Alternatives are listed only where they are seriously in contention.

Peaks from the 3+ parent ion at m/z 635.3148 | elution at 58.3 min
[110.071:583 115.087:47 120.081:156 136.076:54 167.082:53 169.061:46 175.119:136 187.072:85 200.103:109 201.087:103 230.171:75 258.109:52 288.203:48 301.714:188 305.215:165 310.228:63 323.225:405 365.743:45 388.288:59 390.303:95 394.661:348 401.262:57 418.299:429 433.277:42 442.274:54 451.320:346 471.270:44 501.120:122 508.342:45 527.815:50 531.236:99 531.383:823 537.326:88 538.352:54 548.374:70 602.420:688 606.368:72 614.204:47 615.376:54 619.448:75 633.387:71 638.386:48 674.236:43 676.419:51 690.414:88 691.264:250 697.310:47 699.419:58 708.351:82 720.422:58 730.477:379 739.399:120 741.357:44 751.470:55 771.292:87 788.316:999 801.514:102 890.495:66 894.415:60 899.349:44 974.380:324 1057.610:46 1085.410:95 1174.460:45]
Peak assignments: 788.316 = y5, 531.383 = b2, 602.420 = b3, 418.299 = b1, 730.477 = b4, 394.661 = y5(2+), 974.380 = y7, 691.264 = y4, 305.215 = whole tag, 175.119 = y1, 501.120 = internal PC(cam)Y(ph), 200.103 = internal AQ, 201.087 = internal AE, 801.514 = b5, 531.236 = y3, 390.303 = a1, 1085.410 = y8-H2O, 771.292 = y5-NH3, 187.072 = internal EG, 136.076 = Y immonium, 258.109 = internal AEG, 288.203 = y2, 614.204 = internal PC(cam)Y(ph)I, 169.061 = internal EG-H2O, 1174.460 = y9, 899.349 = y6-H2O, 674.236 = y4-NH3
Peptide call: (tmtpro)-LLAQAEGEPC(cam)Y(ph)IR, confident
Calculated mass: 1902.9235 Da; Error: -0.5 ppm; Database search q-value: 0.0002; Protein match: Non-receptor tyrosine-protein kinase TYK2 (TYK2, P29597); Protein positions: 282-294; Protein's organism: Homo sapiens; Order not shown by the fragments: G7-E8

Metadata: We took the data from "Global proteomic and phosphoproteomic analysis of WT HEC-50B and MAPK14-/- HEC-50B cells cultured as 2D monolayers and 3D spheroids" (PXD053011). Sample origin: Homo sapiens. Protein cleavage by trypsin. The instrument was Orbitrap Exploris 480, and the fragmentation method was HCD.